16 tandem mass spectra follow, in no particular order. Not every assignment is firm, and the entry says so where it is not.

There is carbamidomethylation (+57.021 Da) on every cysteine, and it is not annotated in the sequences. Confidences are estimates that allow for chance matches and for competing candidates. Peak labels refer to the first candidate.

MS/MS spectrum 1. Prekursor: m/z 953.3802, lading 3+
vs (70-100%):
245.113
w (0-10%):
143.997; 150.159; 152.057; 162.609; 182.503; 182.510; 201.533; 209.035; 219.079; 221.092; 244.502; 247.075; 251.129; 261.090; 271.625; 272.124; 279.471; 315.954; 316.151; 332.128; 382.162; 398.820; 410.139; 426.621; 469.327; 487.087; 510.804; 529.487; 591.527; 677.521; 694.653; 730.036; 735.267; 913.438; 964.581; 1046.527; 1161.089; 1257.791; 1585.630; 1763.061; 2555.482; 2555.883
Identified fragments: 245.113 y2 +PE; 316.151 y3 +A; 247.075 b2 +DM; 410.139 b3 +Y; 219.079 a2; 221.092 int. GY; 261.090 int. ME; 272.124 int. EAA; 332.128 int. MEA
Putative IDs: {"DMYMEAEGGDGYM[+15.9949]APENGYLMEAAPE with an M+1 precursor": "20%", "DMYMEAEGGDGYMAPENGYLM[+15.9949]EAAPE with an M+1 precursor": "15%", "DMYM[+15.9949]EAEGGDGYMAPENGYLMEAAPE with an M+1 precursor": "15%"}
Measured neutral mass: 2857.119 Da (M+1 peak)

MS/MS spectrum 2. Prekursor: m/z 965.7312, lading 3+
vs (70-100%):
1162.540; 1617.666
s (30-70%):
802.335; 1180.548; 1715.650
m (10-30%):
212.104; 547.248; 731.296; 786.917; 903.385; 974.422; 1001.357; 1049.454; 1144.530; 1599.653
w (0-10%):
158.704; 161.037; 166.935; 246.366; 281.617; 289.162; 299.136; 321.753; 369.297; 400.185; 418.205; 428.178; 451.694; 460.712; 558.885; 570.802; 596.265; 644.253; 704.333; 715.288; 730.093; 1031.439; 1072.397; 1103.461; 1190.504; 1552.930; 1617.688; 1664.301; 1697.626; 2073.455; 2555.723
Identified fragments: 289.162 y2 +NR; 418.205 y3 +E; 547.248 y4 +E; 1001.357 y8; 1072.397 y9 +A; 1715.650 y16; 1180.548 b11; 731.296 y6-H3PO4; 802.335 y7-H3PO4; 903.385 y8-H3PO4; 974.422 y9-H3PO4; 1103.461 y10-H3PO4; 1617.666 y16-H3PO4; 1697.626 y16-H2O; 704.333 b7-H2O; 1049.454 b10-H2O; 1162.540 b11-H2O; 212.104 int. PGG; 299.136 int. PGGS; 428.178 int. PGGSE
Putative IDs: {"EPASSIHDETLPGGSESEATAS[+79.9663]DEENR": "90%"}
Molecular formula: C112H176N33O55P
Monoisotopic mass: 2894.1727 Da
Measured neutral mass: 2894.172 Da
Stretches of unproven order: E1-L11, P12-E18, T20-D23, N26-R27

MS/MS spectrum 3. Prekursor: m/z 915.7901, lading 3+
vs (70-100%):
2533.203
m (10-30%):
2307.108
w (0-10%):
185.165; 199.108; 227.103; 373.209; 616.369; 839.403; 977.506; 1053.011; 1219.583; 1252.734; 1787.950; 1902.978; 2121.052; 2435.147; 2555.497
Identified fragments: 1252.734 y11; 1787.950 y15; 1902.978 y16 +D; 2121.052 y17 +W[+31.9898]; 2307.108 y19 +GE; 2533.203 y21 +PE; 185.165 a2; 199.108 int. PE-CO; 227.103 int. PE
Putative IDs: {"IVPEGEW[+31.9898]DQFMESLREPLPATLR": "40%"}
Measured neutral mass: 2744.348 Da

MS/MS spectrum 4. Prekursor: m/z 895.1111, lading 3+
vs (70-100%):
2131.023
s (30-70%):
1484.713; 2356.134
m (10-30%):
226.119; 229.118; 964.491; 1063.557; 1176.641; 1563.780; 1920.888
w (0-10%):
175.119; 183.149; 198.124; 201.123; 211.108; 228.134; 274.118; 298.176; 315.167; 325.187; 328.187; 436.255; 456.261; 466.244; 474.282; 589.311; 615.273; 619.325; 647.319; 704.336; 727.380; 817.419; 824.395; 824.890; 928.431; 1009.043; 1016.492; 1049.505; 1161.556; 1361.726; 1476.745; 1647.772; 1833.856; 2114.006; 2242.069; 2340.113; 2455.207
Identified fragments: 175.119 y1 +R; 727.380 y6; 1016.492 y8 +AW[+31.9898]; 1484.713 y12; 1647.772 y13 +Y; 824.395 y13(2+); 1833.856 y14 +W; 1920.888 y15 +S; 2131.023 y17 +PL; 2356.134 y19 +PQ; 2455.207 y20 +V; 229.118 b2 +VE; 328.187 b3 +V; 928.431 y7-NH3; 2114.006 y17-NH3; 2242.069 y18-NH3; 211.108 b2-H2O; 201.123 a2; 198.124 int. PQ-CO; 226.119 int. PQ; 228.134 int. NL; 274.118 int. SW; 298.176 int. PLS; 315.167 int. NLS; 325.187 int. VPQ; 436.255 int. PQPL; 466.244 int. HTNL; 647.319 int. PLSWY
Putative IDs: {"VEVPQPLSWYPEELAW[+31.9898]HTNLSR": "40%"}
Measured neutral mass: 2682.311 Da

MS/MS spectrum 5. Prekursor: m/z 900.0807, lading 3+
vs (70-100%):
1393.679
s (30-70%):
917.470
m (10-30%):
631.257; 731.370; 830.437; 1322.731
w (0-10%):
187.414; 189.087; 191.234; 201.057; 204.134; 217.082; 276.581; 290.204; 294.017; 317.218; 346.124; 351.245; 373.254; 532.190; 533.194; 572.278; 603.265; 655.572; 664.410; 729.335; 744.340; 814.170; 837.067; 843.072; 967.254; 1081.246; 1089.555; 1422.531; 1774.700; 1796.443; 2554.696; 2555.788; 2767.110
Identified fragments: 204.134 y2 +GK; 317.218 y3 +L; 731.370 y7; 830.437 y8 +V; 917.470 y9 +S; 1089.555 y11 +TA; 217.082 b2 +TD; 346.124 b3 +E; 532.190 b5 +DA; 631.257 b6 +V; 744.340 b7 +L; 189.087 a2; 603.265 a6; 533.194 b5 isotope
Putative IDs: {"TDEDAVLM[+15.9949]DGLTESDTASVNENGLGK with an M+1 precursor": "90%"}
Molecular formula: C108H177N29O49S
Monoisotopic mass: 2696.1971 Da
Measured neutral mass: 2697.220 Da (M+1 peak)
Stretches of unproven order: T1-D2, D4-A5, M8-D15, T16-A17, N20-G23, G25-K26

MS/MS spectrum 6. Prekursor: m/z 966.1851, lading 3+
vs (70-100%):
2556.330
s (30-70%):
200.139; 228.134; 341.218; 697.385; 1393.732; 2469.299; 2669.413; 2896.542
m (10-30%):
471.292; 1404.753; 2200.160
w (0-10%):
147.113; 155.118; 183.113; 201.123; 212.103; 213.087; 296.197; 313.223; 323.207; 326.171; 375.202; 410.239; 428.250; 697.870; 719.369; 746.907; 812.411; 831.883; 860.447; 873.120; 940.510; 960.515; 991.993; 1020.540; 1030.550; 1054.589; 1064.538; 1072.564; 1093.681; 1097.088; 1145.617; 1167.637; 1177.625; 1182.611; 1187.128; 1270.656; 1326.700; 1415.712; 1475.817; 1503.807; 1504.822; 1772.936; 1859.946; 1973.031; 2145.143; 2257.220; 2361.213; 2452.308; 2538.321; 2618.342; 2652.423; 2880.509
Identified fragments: none made
Putative IDs: none found
Measured neutral mass: 2895.533 Da

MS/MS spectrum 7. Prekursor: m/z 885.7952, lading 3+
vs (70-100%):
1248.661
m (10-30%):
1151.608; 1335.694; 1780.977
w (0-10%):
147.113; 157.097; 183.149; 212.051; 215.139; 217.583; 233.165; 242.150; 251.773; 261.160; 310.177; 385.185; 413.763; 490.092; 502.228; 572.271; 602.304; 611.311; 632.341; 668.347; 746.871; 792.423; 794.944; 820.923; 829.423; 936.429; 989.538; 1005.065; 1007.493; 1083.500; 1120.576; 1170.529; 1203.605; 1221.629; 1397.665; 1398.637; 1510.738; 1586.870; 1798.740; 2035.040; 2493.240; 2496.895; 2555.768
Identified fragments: 147.113 y1 +K; 310.177 y2 +Y; 1151.608 y10; 1248.661 y11 +P; 1335.694 y12 +S; 668.347 y12(2+); 242.150 b2 +LQ; 632.341 b5 +DKF; 1007.493 b8 +PDY; 1120.576 b9 +L; 611.311 b10(2+) +T; 1203.605 b10-H2O; 602.304 b10-H2O(2+); 215.139 int. LT
Putative IDs: {"LQDKFPDYLTVSPPIGDLQAFYK": "90%"}
Molecular formula: C126H187N27O36
Monoisotopic mass: 2654.3632 Da
Measured neutral mass: 2654.364 Da
Stretches of unproven order: L1-Q2, D3-F5, P6-Y8, P14-F21

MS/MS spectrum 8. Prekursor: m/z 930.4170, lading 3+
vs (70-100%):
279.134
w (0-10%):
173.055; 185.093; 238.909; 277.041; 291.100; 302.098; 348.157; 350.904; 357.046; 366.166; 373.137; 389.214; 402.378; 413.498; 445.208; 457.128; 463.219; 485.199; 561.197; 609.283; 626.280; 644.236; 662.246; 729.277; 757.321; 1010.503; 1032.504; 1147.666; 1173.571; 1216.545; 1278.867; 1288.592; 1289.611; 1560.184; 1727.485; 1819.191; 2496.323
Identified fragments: 279.134 y2 +PY; 366.166 y3 +S; 463.219 y4 +P; 626.280 y5 +Y; 173.055 b2 +DG; 302.098 b3 +E; 373.137 b4 +A; 561.197 b6 +GM; 662.246 b7 +T; 348.157 y3-H2O; 445.208 y4-H2O; 644.236 b7-H2O; 757.321 b8-H2O; 185.093 int. PS
Putative IDs: {"DGEAGMTLTYDPTTAALHNGFYPSPY": "90%"}
Molecular formula: C125H177N29O42S
Monoisotopic mass: 2788.2327 Da
Measured neutral mass: 2788.229 Da
Stretches of unproven order: D1-G2, G5-M6, L8-F21, P25-Y26

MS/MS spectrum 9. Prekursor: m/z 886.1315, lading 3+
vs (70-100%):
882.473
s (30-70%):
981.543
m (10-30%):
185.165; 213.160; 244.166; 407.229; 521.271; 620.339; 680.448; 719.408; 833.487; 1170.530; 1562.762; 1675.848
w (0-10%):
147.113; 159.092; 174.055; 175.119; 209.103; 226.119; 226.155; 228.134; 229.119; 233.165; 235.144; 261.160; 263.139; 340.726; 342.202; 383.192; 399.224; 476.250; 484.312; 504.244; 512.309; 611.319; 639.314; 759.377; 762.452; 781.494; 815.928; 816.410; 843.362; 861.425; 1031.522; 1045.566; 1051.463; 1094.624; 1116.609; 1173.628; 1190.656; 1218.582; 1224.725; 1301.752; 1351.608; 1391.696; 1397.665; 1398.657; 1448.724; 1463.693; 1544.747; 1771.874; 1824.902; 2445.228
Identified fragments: 147.113 y1 +K; 244.166 y2 +P; 407.229 y3 +Y; 521.271 y4 +N; 620.339 y5 +V; 719.408 y6 +V; 882.473 y7 +Y; 981.543 y8 +V; 1094.624 y9 +L; 213.160 b2 +LV; 342.202 b3 +E; 399.224 b4 +G; 512.309 b5 +I; 762.452 b7 +LH; 833.487 b8 +A; 1045.566 b10 +PD; 1116.609 b11 +A; 1173.628 b12 +G; 1391.696 b13 +W[+31.9898]; 1448.724 b14 +G; 1562.762 b15 +N; 1675.848 b16 +L; 226.155 y2-H2O; 504.244 y4-NH3; 1544.747 b15-H2O; 185.165 a2; 484.312 a5; 209.103 int. HA; 228.134 int. NL; 229.119 int. VE; 235.144 int. VY-CO; 263.139 int. VY; 476.250 int. YVVN; 159.092 imm W
Putative IDs: {"LVEGILHAPDAGW[+31.9898]GNLVYVVNYPK": "90%"}
Molecular formula: C124H186N30O35
Monoisotopic mass: 2655.3697 Da
Measured neutral mass: 2655.373 Da
Stretches of unproven order: L1-V2, L6-H7, P9-D10

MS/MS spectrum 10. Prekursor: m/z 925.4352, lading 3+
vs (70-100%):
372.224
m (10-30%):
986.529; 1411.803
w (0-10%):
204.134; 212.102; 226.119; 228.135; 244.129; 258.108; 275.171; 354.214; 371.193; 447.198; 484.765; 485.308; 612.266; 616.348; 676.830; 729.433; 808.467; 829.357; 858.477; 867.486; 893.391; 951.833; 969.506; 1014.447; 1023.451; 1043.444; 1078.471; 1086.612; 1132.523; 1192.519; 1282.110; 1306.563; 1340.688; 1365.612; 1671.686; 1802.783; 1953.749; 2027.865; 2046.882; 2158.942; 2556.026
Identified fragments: 204.134 y2 +GK; 275.171 y3 +A; 372.224 y4 +P; 485.308 y5 +I; 616.348 y6 +M; 729.433 y7 +I; 858.477 y8 +E; 986.529 y9 +Q; 1340.688 y13; 1282.110 y25(2+); 212.102 b3 +GGP; 893.391 b9; 447.198 b9(2+); 1078.471 b11 +NA; 1192.519 b12 +N; 1306.563 b14 +GG; 2158.942 b22; 354.214 y4-H2O; 969.506 y9-NH3; 484.765 y9-H2O(2+); 1132.523 y22-NH3(2+); 1671.686 b18-H2O; 2027.865 b21-H2O; 226.119 int. PAG; 228.135 int. VQ; 258.108 int. QE; 371.193 int. QEI
Putative IDs: {"GGPPGQFHDNANGGQN[-17.0265]GTVQEIMIPAGK": "60%", "GGPPGQFHDNANGGQ[-17.0265]NGTVQEIMIPAGK": "10%"}
Measured neutral mass: 2773.284 Da

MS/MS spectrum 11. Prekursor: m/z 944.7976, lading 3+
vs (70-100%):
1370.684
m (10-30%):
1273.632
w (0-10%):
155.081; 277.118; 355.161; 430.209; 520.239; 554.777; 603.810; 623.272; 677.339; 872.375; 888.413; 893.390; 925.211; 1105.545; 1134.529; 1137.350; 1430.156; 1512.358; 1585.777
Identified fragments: 520.239 y5; 1105.545 y10; 1273.632 y12 +PA; 1370.684 y13 +P; 1585.777 y16 +GGT; 893.390 b9; 1134.529 b12 +IGA; 277.118 y2-H2O; 677.339 y13-NH3(2+); 155.081 int. PG; 355.161 int. PGAE; 430.209 int. PAFN
Putative IDs: {"FGQAATMEGIGAIGGTPPAFNRPAPGAEF": "90%"}
Molecular formula: C127H190N34O38S
Monoisotopic mass: 2831.3701 Da
Measured neutral mass: 2831.371 Da
Stretches of unproven order: F1-G9, I10-A12, G14-T16, P18-A19, F20-A24, P25-F29

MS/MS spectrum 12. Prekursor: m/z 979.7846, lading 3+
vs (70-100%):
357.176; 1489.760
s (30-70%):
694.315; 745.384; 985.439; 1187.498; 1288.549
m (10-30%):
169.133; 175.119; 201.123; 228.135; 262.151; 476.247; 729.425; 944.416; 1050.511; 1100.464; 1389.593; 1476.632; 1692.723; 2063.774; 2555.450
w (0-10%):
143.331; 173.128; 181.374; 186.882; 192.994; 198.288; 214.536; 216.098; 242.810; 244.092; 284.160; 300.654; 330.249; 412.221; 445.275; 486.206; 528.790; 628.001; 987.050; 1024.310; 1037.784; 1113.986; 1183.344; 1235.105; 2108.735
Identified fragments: 175.119 y1 +R; 262.151 y2 +S; 476.247 y4 +DV; 694.315 y5 +W[+31.9898]; 985.439 y7 +YQ; 1100.464 y8 +D; 1187.498 y9 +S; 1288.549 y10 +T; 1389.593 y11 +T; 1476.632 y12 +S; 944.416 y16(2+); 201.123 b2 +SI; 1050.511 b11; 173.128 a2; 216.098 int. SQ; 228.135 int. GIG; 284.160 int. PVS; 412.221 int. PVSQ
Putative IDs: {"SIFSGIGSTAEPVSQSTTSDYQW[+31.9898]DVSR": "40%"}
Measured neutral mass: 2936.332 Da

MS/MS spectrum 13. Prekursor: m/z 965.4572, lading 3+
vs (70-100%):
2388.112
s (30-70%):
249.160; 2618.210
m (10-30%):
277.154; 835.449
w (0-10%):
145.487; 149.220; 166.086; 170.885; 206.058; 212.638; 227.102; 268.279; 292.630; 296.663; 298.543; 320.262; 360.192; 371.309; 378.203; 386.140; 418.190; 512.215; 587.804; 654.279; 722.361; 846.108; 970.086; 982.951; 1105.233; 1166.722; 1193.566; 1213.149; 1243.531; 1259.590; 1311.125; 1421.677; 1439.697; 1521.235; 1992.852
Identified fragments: 166.086 y1 +F; 722.361 y6; 835.449 y7 +I; 1193.566 y10 +NED; 1421.677 y12 +EV; 2388.112 y20; 2618.210 y22 +TE; 277.154 b2 +YI; 378.203 b3 +T; 360.192 b3-H2O; 249.160 a2; 227.102 int. EP
Putative IDs: {"YITEPEVVFEEHEVNEDIRPMTAF": "90%"}
Molecular formula: C130H192N30O43S
Monoisotopic mass: 2893.3480 Da
Measured neutral mass: 2893.350 Da
Stretches of unproven order: Y1-I2, P5-H12, E13-V14, N15-D17, R19-A23

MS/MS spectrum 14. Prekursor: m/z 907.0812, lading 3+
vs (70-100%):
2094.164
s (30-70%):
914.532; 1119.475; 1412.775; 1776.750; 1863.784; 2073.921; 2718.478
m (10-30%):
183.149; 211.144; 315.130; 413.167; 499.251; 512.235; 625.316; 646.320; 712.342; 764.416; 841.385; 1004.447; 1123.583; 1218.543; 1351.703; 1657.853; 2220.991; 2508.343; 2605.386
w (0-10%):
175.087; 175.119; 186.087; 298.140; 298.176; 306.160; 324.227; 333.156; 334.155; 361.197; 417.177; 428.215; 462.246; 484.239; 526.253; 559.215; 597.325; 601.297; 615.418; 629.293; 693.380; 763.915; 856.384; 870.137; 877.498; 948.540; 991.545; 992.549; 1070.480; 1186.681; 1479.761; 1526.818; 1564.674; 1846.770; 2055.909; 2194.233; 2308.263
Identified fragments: 175.119 y1 +R; 361.197 y2 +W; 462.246 y3 +T; 625.316 y4 +Y; 712.342 y5 +S; 841.385 y6 +E; 1004.447 y7 +Y; 1119.475 y8 +D; 1218.543 y9 +V; 1564.674 y11 +W[+31.9898]Q; 1776.750 y13 +PD; 1863.784 y14 +S; 2073.921 y16 +PL; 2220.991 y17 +F; 186.087 b2 +GQ; 315.130 b3 +E; 428.215 b4 +L; 499.251 b5 +A; 646.320 b6 +F; 1846.770 y14-NH3; 2055.909 y16-H2O; 629.293 b6-NH3; 183.149 int. PL-CO; 211.144 int. PL; 298.176 int. PLS; 559.215 int. PDW[+31.9898]Q
Putative IDs: {"GQELAFPLSPDW[+31.9898]QVDYESYTWR": "85%"}
Molecular formula: C125H171N29O40
Monoisotopic mass: 2718.2238 Da
Measured neutral mass: 2718.222 Da
Stretches of unproven order: G1-Q2, P7-L8, P10-D11, W12-Q13

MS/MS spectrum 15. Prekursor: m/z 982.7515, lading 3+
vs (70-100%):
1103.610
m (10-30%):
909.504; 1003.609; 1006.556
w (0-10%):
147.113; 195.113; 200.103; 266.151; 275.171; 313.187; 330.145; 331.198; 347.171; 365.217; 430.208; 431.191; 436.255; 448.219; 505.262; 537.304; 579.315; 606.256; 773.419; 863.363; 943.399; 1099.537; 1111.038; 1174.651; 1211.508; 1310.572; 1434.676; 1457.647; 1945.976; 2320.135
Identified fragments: 147.113 y1 +K; 448.219 y8(2+)
Putative IDs: {"QEGEAVCADFSPCLFSDHLEQSM[+15.9949]SGK with an M+1 precursor": "30%", "MADVLDLHEAGGEDFAMDEDGDESIHK": "5%"}
Measured neutral mass: 2945.233 Da (M+1 peak)

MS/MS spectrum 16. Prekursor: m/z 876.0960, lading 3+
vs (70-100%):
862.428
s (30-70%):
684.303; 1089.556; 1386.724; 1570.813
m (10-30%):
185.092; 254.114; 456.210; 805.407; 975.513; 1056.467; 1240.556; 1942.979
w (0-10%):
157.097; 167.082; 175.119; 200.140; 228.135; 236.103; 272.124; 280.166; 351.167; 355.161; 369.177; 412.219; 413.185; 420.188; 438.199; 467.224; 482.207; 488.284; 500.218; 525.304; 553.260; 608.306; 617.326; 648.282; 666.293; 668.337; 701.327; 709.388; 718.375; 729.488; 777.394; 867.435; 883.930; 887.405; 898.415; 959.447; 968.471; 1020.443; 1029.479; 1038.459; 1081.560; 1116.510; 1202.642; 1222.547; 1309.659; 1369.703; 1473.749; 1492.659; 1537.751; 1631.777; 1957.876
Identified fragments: 175.119 y1 +R; 488.284 y4 +EAI; 617.326 y5 +E; 718.375 y6 +T; 805.407 y7 +S; 862.428 y8 +G; 975.513 y9 +L; 1089.556 y10 +N; 1202.642 y11 +L; 1386.724 y13 +PS; 1473.749 y14 +S; 1570.813 y15 +P; 1942.979 y19; 185.092 b2 +PS; 272.124 b3 +S; 369.177 b4 +P; 456.210 b5 +S; 553.260 b6 +P; 684.303 b7 +M; 1056.467 b11; 1240.556 b13 +PS; 1369.703 y13-NH3; 777.394 y15-NH3(2+); 167.082 b2-H2O; 254.114 b3-H2O; 351.167 b4-H2O; 438.199 b5-H2O; 666.293 b7-H2O; 1038.459 b11-H2O; 1222.547 b13-H2O; 157.097 a2; 200.140 int. LN-CO; 228.135 int. LN; 412.219 int. PSLN; 413.185 int. PSPM; 500.218 int. PMPSS; 525.304 int. PSLNL
Putative IDs: {"PSSPSPMPSSTPSPSLNLGSTEEAIR": "99%"}
Molecular formula: C110H180N30O42S
Monoisotopic mass: 2625.2592 Da
Measured neutral mass: 2625.266 Da
Stretches of unproven order: P1-S2, P8-T11, P14-S15, E23-I25

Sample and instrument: Derived from Mus musculus. For digestion, trypsin was used. Instrument used: Q Exactive HF. The software merged each recognised isotope cluster into one peak at charge 1.